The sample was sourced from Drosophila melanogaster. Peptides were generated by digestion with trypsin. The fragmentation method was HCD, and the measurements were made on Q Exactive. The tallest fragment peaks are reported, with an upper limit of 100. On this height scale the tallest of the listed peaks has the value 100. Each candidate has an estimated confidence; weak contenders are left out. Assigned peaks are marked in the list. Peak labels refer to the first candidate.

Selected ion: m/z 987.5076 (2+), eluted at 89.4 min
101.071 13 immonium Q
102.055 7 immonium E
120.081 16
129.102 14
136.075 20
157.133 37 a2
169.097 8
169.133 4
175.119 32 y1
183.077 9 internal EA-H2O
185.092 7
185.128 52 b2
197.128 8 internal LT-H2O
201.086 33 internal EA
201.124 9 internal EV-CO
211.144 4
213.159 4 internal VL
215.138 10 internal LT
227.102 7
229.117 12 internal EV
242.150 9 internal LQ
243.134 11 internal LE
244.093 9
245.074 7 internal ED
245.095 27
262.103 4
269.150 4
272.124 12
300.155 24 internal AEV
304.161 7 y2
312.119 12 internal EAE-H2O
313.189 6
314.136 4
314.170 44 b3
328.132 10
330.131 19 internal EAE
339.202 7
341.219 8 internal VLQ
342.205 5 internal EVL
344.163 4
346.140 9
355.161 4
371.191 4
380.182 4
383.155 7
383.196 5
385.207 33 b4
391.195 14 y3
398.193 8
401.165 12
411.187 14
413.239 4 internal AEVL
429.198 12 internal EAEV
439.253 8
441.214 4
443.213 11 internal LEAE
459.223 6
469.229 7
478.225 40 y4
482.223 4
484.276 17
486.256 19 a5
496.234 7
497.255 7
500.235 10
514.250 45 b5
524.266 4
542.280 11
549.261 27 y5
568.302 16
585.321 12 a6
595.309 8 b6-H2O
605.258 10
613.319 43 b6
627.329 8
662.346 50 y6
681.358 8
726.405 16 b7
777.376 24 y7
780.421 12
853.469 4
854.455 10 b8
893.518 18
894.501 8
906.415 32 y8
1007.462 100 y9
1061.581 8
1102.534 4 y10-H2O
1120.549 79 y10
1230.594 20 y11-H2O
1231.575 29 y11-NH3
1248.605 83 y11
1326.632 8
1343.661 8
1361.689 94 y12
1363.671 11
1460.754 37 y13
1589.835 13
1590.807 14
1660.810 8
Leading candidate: ALEAEVLQLTEDLASSER
P(correct): 99%
Elemental formula: C83H140N22O33; Precursor error: +2.7 ppm; Share of listed intensity explained: 72%; Precursor neutral mass: 1973.001 Da; Residues whose order the peaks leave open: A1-L2